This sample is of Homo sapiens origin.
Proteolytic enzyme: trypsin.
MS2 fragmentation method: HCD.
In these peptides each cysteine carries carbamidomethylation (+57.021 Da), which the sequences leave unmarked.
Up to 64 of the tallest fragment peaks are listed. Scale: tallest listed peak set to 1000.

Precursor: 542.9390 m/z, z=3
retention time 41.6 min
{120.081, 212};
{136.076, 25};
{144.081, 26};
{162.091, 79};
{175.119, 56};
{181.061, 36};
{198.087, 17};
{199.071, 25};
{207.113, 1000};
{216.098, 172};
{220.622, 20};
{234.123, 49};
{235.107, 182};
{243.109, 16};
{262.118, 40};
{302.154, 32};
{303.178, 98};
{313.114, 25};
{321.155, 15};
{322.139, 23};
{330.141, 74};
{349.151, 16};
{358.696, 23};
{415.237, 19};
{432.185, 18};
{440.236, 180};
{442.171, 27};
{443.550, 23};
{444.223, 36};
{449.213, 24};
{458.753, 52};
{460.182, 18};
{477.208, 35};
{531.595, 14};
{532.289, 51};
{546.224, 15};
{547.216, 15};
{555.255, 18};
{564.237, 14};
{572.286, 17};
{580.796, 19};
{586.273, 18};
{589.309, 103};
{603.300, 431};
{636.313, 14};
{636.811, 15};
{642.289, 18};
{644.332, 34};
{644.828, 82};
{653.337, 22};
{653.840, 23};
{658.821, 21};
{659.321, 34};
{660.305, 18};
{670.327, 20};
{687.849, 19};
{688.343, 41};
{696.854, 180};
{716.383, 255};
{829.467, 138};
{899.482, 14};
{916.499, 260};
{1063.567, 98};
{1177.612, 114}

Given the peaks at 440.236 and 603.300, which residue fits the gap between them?
The match is tyrosine (Y): gap 163.064, residue mass 163.063.

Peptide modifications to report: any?
No reportable modification.

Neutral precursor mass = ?
First m/z − 1.00728, then × 3: 1625.795 Da.

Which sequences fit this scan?
SFSQNFSLIYHQR, 0.99

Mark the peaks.
m/z 175.119: y1+
m/z 303.178: y2+
m/z 440.236: y3+
m/z 220.622: y3++
m/z 603.300: y4+
m/z 302.154: y4++
m/z 716.383: y5+
m/z 358.696: y5++
m/z 829.467: y6+
m/z 415.237: y6++
m/z 916.499: y7+
m/z 458.753: y7++
m/z 1063.567: y8+
m/z 532.289: y8++
m/z 1177.612: y9+
m/z 589.309: y9++
m/z 653.337: y10++
m/z 696.854: y11++
m/z 235.107: b2+
m/z 322.139: b3+
m/z 564.237: b5+
m/z 586.273: y4-NH3+
m/z 580.796: y9-NH3++
m/z 644.332: y10-H2O++
m/z 644.828: y10-NH3++
m/z 687.849: y11-H2O++
m/z 688.343: y11-NH3++
m/z 432.185: b4-H2O+
m/z 547.216: b5-NH3+
m/z 207.113: a2+
m/z 198.087: int(SQ-H2O)
m/z 216.098: int(SQ)
m/z 234.123: int(NF-CO)
m/z 243.109: int(QN)
m/z 262.118: int(NF)
m/z 330.141: int(SQN)
m/z 349.151: int(NFS)
m/z 477.208: int(FSQN)
m/z 120.081: imm(F)
m/z 136.076: imm(Y)
m/z 653.840: y10++ 13C

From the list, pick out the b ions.
b2, b3 and b5.

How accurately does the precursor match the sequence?
The computed m/z is 542.9390; the error is therefore +0.1 ppm.

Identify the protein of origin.
Zinc finger protein 211 (ZNF211, Q13398), residues 377 to 389.

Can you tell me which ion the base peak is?
The ion a2+ gives the peak at m/z 207.113; it corresponds to the first 2 residues (SF), charge 1+, minus CO.